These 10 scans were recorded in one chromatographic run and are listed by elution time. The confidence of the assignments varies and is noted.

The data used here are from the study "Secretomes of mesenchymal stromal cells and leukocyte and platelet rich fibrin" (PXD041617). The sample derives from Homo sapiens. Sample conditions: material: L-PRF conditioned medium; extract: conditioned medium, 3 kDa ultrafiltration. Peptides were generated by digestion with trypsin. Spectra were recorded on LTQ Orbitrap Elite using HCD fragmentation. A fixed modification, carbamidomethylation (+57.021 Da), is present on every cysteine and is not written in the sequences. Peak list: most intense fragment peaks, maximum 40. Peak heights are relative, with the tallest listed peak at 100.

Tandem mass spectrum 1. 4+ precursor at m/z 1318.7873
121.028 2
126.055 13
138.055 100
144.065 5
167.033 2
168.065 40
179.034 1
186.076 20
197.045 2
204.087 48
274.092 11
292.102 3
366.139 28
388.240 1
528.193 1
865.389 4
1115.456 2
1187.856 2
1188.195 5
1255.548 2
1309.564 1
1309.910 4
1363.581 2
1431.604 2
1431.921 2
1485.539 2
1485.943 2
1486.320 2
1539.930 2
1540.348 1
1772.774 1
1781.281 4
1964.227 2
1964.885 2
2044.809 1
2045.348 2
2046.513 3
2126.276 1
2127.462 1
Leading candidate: unassigned

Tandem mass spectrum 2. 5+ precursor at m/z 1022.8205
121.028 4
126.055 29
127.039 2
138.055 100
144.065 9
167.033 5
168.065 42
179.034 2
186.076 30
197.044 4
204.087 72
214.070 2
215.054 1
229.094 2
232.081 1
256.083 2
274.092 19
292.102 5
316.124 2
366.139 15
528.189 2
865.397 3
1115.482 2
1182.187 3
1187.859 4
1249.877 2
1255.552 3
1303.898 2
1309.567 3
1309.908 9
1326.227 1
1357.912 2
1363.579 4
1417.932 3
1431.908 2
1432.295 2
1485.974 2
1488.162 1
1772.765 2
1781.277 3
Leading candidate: unassigned

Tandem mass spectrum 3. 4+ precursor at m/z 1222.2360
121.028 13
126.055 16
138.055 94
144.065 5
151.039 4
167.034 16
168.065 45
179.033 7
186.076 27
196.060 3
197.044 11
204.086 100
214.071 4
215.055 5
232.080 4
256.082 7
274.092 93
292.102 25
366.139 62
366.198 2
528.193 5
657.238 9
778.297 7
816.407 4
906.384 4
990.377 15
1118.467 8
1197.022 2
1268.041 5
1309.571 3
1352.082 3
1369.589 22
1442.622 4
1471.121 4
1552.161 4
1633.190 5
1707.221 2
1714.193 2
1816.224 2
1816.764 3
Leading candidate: unknown

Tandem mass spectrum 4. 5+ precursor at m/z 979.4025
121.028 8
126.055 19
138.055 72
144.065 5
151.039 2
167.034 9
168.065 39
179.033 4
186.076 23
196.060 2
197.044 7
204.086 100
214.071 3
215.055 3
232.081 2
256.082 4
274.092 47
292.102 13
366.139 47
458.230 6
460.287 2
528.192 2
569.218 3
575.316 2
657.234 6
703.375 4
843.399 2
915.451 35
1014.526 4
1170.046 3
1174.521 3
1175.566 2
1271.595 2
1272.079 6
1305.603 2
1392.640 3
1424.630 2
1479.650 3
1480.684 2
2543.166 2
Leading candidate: GLTFQQNASSMCVPDQDTAIR with an N-glycan of about 2554 Da, composition not settled - high, 90%
What each peak is: 138.055 HexNAc fragment oxonium; 144.065 HexNAc fragment oxonium; 168.065 HexNAc-2H2O oxonium; 186.076 HexNAc-H2O oxonium; 204.086 HexNAc oxonium; 274.092 NeuAc-H2O oxonium; 292.102 NeuAc oxonium; 366.139 HexHexNAc oxonium; 458.230 y8++; 460.287 y4+; 528.192 Hex2HexNAc oxonium; 575.316 y5+; 657.234 HexHexNAcNeuAc oxonium; 703.375 y6+; 843.399 b8-NH3+; 915.451 y8+; 1014.526 y9+; 1170.046 Y0++; 1271.595 Y1++; 1305.603 y11+; 1392.640 y12+; 1424.630 b13+; 1479.650 y13+

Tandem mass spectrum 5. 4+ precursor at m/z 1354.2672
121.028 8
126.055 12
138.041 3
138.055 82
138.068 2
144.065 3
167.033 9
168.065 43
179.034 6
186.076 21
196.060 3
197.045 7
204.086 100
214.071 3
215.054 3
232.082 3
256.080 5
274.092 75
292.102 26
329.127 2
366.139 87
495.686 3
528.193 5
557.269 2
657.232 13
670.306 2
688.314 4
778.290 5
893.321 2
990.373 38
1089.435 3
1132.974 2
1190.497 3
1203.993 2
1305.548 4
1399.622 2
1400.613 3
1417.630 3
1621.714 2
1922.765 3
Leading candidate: VSCPIMPCSNATVPDGECCPR carrying about 3007 Da of N-glycan of unsettled composition - high, 90%
What each peak is: 138.055 HexNAc fragment oxonium; 144.065 HexNAc fragment oxonium; 168.065 HexNAc-2H2O oxonium; 186.076 HexNAc-H2O oxonium; 204.086 HexNAc oxonium; 274.092 NeuAc-H2O oxonium; 292.102 NeuAc oxonium; 329.127 b3-H2O+; 366.139 HexHexNAc oxonium; 495.686 y8++; 528.193 Hex2HexNAc oxonium; 557.269 b5+; 657.232 HexHexNAcNeuAc oxonium; 670.306 b6-H2O+; 688.314 b6+; 778.290 y6+; 893.321 y7+; 990.373 y8+; 1089.435 y9+; 1190.497 y10+; 1203.993 Y0++; 1305.548 Y1++; 1399.622 b13-H2O+; 1400.613 b13-NH3+; 1417.630 b13+

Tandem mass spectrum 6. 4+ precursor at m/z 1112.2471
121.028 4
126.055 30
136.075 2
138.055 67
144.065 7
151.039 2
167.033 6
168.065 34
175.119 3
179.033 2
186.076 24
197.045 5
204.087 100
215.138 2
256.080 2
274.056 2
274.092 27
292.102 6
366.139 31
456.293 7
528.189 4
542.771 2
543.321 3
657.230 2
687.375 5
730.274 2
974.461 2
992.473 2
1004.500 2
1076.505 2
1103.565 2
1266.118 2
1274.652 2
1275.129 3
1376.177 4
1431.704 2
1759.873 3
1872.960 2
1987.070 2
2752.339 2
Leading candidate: GCSSSTSVLLTLDNNVVNGSSPAIR plus an N-glycan near 1898 Da; its composition is open - high, 90%
What each peak is: 138.055 HexNAc fragment oxonium; 144.065 HexNAc fragment oxonium; 168.065 HexNAc-2H2O oxonium; 175.119 y1+; 186.076 HexNAc-H2O oxonium; 204.087 HexNAc oxonium; 215.138 int. LT; 274.092 NeuAc-H2O oxonium; 292.102 NeuAc oxonium; 366.139 HexHexNAc oxonium; 456.293 y4+; 528.189 Hex2HexNAc oxonium; 543.321 y5+; 657.230 HexHexNAcNeuAc oxonium; 687.375 y7+; 974.461 b10-H2O+; 992.473 b10+; 1274.652 Y0++; 1376.177 Y1++

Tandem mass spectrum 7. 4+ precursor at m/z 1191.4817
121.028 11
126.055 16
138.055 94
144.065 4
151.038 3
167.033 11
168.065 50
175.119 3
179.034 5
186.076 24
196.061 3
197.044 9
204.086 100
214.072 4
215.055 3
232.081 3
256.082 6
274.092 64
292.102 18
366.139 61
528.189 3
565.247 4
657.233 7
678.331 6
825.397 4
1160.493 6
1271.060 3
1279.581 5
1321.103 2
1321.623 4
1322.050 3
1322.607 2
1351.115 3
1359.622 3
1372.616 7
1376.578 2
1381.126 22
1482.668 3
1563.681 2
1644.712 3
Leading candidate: not identified

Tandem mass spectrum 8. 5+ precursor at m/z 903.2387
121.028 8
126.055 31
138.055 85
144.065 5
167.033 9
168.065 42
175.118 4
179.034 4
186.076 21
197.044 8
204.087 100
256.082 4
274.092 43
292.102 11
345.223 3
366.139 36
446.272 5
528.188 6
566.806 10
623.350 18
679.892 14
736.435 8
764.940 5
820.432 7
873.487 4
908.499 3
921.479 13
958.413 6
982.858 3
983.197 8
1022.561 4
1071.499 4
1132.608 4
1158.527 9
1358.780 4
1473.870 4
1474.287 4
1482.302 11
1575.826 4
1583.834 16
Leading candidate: LSLHRPALEDLLLGSEAN(HexNAc3Hex4NeuAc1)LTCTLTGLR - high, 90%
What each peak is: 138.055 HexNAc fragment oxonium; 144.065 HexNAc fragment oxonium; 168.065 HexNAc-2H2O oxonium; 175.118 y1+; 186.076 HexNAc-H2O oxonium; 204.087 HexNAc oxonium; 274.092 NeuAc-H2O oxonium; 292.102 NeuAc oxonium; 345.223 y3+; 366.139 HexHexNAc oxonium; 446.272 y4+; 528.188 Hex2HexNAc oxonium; 566.806 b10++; 623.350 b11++; 679.892 b12++; 736.435 b13++; 764.940 b14++; 820.432 y7+; 908.499 b17++; 921.479 y8+; 1132.608 b10+; 1358.780 b12+; 1482.302 Y0++; 1583.834 Y1++

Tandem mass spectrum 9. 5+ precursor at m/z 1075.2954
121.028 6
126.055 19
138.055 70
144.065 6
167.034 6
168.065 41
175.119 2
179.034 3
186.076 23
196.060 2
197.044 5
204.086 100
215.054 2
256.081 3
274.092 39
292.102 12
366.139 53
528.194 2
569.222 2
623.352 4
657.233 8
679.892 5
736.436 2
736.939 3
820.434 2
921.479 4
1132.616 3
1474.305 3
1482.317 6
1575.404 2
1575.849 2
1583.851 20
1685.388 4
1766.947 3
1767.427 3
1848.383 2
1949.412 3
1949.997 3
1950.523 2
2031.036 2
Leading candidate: LSLHRPALEDLLLGSEAN(HexNAc5Hex5NeuAc2)LTCTLTGLR picked at isotope +1 - high, 90%
What each peak is: 138.055 HexNAc fragment oxonium; 144.065 HexNAc fragment oxonium; 168.065 HexNAc-2H2O oxonium; 175.119 y1+; 186.076 HexNAc-H2O oxonium; 204.086 HexNAc oxonium; 274.092 NeuAc-H2O oxonium; 292.102 NeuAc oxonium; 366.139 HexHexNAc oxonium; 528.194 Hex2HexNAc oxonium; 623.352 b11++; 657.233 HexHexNAcNeuAc oxonium; 679.892 b12++; 736.436 b13++; 736.939 b13++ iso1; 820.434 y7+; 921.479 y8+; 1132.616 b10+; 1482.317 Y0++; 1583.851 Y1++; 1685.388 Y2++

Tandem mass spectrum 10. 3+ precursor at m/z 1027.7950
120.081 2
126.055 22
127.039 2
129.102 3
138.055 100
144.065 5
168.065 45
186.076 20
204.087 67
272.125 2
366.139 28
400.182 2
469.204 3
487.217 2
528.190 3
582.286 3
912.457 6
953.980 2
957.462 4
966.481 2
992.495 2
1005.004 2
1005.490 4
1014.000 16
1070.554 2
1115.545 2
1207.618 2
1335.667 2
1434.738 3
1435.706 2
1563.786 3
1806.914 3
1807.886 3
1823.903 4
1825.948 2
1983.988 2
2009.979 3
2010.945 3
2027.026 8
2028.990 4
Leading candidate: unassigned